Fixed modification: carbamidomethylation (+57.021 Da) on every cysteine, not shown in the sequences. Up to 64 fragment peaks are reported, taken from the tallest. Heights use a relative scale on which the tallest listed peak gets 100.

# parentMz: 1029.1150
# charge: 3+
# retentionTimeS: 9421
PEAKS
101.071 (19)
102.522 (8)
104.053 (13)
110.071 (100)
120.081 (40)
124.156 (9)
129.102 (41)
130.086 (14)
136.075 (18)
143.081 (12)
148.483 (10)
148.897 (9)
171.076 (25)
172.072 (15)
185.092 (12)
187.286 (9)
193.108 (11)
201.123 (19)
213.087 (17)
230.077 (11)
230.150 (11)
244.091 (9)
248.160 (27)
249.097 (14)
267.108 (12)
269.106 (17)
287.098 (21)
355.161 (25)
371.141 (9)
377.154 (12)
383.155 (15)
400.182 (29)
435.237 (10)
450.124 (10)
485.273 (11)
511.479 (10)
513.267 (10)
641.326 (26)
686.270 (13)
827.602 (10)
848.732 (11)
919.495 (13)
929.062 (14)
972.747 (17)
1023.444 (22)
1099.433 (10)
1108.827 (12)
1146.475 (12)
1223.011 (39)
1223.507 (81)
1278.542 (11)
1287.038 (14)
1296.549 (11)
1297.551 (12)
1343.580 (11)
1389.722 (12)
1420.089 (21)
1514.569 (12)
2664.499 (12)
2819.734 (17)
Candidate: IGNDLQPDLHMIEMQEMQHESDMDTK (low)
Ion assignments:
248.16  y2 +TK
1223.01  y20++
1287.04  y21++ +Q
1343.58  y22++ +L
400.18  b4
513.27  b5 +L
641.33  b6 +Q
1296.55  b22++
129.10  y1-H2O
130.09  y1-NH3
230.15  y2-H2O
383.16  b4-NH3
485.27  a5
1023.44  precursor-NH3+++
287.10  internal GND
101.07  imm Q
104.05  imm M
110.07  imm H
1223.51  y20++ isotope

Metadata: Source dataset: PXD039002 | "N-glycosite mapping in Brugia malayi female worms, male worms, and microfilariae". The sample originates from Brugia malayi. Sample details: material: whole worms; time: adult male; treatment: PNGase F deglycosylation in 18O water; extract: total tryptic peptides (no enrichment). Digestion enzyme: trypsin. The data come from Q Exactive.